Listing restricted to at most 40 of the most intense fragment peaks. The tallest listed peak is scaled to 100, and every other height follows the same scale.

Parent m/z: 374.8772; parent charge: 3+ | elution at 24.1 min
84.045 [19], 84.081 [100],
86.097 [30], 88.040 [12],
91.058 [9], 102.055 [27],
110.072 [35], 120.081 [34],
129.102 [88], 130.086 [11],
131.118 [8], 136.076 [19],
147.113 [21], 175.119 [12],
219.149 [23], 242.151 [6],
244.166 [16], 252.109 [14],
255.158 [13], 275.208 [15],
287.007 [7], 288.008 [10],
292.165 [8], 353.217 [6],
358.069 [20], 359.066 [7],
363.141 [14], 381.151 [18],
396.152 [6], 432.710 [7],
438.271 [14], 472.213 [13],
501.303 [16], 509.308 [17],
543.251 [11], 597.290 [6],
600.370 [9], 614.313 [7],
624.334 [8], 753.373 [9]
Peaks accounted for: {"147.11": "y1 +K", "275.21": "y2 +K", "438.27": "y3 +Y", "509.31": "y4 +A", "255.16": "y4^2+", "624.33": "y5 +D", "753.37": "y6 +E", "614.31": "b5", "129.10": "y1-18", "130.09": "y1-17", "432.71": "y7-17^2+", "353.22": "b3-17", "597.29": "b5-17", "84.05": "imm. E-18", "84.08": "imm. K-17", "86.10": "imm. L/I", "88.04": "imm. D", "102.06": "imm. E", "136.08": "imm. Y"}
Top candidate: KLQEDAYKK (99%)
Modified residues: none; Molecular formula: C50H83N13O16; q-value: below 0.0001; Protein match: UBX domain-containing protein 2 (UBX2, Q04228); Residues: 373-381; Organism: Saccharomyces cerevisiae

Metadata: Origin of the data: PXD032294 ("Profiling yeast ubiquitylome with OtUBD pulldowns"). Derived from Saccharomyces cerevisiae. Sample details: material: whole cell lysate, affinity pulldown eluate; medium: YPD; time: mid-exponential phase. Proteolysis: trypsin. The mass spectrometer was Q Exactive.